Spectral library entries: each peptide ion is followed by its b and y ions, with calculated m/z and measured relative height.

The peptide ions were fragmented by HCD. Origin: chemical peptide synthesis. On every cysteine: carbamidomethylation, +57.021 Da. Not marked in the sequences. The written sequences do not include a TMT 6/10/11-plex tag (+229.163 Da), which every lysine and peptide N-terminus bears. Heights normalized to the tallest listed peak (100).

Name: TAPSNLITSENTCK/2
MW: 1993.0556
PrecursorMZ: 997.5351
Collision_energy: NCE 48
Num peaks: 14
331.218 100 b1
376.276 23 y1
402.255 55 b2
499.308 2 b3
536.306 11 y2
586.340 7 b4
637.354 7 y3
700.383 28 b5
751.397 4 y4
813.467 7 b6
880.440 1 y5
926.551 2 b7
967.472 2 y6
1068.519 2 y7

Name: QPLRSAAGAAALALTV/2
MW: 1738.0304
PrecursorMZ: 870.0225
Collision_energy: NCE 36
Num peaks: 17
219.134 14 y2
358.229 14 b1
505.801 1 b8²⁺
541.319 7 b9²⁺
576.838 30 b10²⁺
612.357 100 b11²⁺
668.899 91 b12²⁺
704.417 100 b13²⁺
760.959 15 b14²⁺
811.499 5 b5
1081.632 1 b9
1152.669 3 b10
1223.706 8 b11
1336.790 4 b12
1381.816 5 y15
1407.827 6 b13
1520.911 1 b14

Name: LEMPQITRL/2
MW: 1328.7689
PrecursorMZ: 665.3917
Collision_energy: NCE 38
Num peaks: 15
132.102 2 y1
288.203 5 y2
343.254 50 b1
389.251 6 y3
472.297 71 b2
502.335 5 y4
599.844 29 b8²⁺
603.337 100 b3
700.390 4 b4
727.446 45 y6
828.449 74 b5
858.487 44 y7
941.533 21 b6
987.529 41 y8
1042.580 11 b7

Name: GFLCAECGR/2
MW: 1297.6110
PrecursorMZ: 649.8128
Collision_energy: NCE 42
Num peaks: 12
175.119 100 y1
232.140 8 y2
287.192 22 b1
392.171 24 y3
434.260 37 b2
547.344 22 b3
592.251 7 y5
707.375 30 b4
752.281 10 y6
778.412 14 b5
865.365 8 y7
907.455 13 b6

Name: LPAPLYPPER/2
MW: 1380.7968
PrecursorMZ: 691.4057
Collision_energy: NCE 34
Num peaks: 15
175.119 16 y1
343.254 100 b1
401.214 2 y3
436.237 5 y7²⁺
440.307 3 b2
498.267 17 y4
511.344 12 b3
661.330 5 y5
721.481 9 b5
774.414 1 y6
871.467 9 y7
884.544 11 b6
942.504 3 y8
1039.557 61 y9
1207.692 1 b9

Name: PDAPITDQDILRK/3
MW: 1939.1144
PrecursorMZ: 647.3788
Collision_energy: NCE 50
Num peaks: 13
376.276 56 y1
379.776 10 y4²⁺
442.250 100 b2
501.319 3 y6²⁺
513.287 56 b3
532.377 3 y2
610.340 13 b4
723.424 10 b5
758.545 10 y4
939.498 8 b7
1001.630 8 y6
1182.584 5 b9
1217.705 5 y8